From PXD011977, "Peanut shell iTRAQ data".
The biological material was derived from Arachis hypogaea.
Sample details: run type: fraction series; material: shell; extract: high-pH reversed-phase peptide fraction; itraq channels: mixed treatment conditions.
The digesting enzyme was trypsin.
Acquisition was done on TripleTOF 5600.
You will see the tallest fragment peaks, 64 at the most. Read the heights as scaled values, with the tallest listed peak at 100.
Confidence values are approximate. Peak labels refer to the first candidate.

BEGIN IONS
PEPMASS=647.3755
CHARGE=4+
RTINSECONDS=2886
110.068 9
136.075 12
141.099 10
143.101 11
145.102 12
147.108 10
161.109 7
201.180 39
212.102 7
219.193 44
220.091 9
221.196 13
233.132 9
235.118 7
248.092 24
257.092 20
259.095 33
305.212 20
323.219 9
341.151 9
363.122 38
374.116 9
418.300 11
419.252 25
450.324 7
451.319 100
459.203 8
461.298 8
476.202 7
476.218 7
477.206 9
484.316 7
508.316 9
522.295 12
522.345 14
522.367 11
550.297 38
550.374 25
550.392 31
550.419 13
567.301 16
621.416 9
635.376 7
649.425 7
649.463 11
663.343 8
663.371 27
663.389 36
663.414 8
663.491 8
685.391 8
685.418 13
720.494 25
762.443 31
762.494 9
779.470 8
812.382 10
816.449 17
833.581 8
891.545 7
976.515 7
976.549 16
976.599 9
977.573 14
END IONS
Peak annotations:
cleaved tag	305.21
b1	419.25
y1	451.32
a2	522.30
b2	550.30
y2	550.39
a3	635.38
b3	663.37
y4	720.49
b4	762.44
y5	833.58
b6	976.55
Putative IDs:
#1 (itraq8)-NMIVVDVGGGTGFTTLGIVK(itraq8): probable, 90%
Mods: an iTRAQ 8-plex tag on the N-terminus and an iTRAQ 8-plex tag on K20; Chemical formula: C102[13C]14H196N28[15N]2O33S; Mass error: +0.6 ppm; Explained intensity: 33%; Measured neutral mass: 2585.473 Da